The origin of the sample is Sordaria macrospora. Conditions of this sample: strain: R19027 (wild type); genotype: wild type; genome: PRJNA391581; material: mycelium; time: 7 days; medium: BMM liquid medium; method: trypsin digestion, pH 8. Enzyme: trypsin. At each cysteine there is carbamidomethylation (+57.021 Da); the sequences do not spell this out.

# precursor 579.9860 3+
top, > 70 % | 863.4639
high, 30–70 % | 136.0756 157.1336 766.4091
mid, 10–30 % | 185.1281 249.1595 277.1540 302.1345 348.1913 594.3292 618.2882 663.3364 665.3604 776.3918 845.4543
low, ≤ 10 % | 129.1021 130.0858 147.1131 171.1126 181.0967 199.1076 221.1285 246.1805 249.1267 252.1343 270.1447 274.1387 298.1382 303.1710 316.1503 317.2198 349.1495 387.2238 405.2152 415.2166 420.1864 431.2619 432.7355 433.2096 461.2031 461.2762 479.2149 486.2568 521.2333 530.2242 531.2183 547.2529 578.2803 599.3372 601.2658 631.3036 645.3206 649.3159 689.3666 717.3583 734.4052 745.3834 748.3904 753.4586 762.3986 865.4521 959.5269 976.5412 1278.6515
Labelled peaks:
147.1131  y1
246.1805  y2
317.2198  y3
431.2619  y4
594.3292  y5
665.3604  y6
766.4091  y7
863.4639  y8
976.5412  y9
185.1281  b2
348.1913  b3
461.2762  b4
663.3364  b6
762.3986  b7
129.1021  y1-H2O
130.0858  y1-NH3
748.3904  y7-H2O
845.4543  y8-H2O
959.5269  y9-NH3
645.3206  b6-H2O
157.1336  a2
734.4052  a7
171.1126  int AV
181.0967  int PT-H2O
199.1076  int PT
249.1595  int LY-CO
252.1343  int PTA-H2O
270.1447  int PTA
277.1540  int LY
298.1382  int LSD-H2O
302.1345  int SDV
316.1503  int LSD
349.1495  int AYN
415.2166  int LSDV
420.1864  int AYNA
433.2096  int PTAY
479.2149  int YLSD
547.2529  int PTAYN
618.2882  int PTAYNA
136.0756  imm(Y)
Proposed sequence: ALYLSDVLPTAYNAVK - high
Mods: none; Monoisotopic mass: 1736.9349 Da; Mass error: +0.7 ppm; Explained intensity: 85%; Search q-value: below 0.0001; Order not shown by the fragments: A1-L2, S5-D6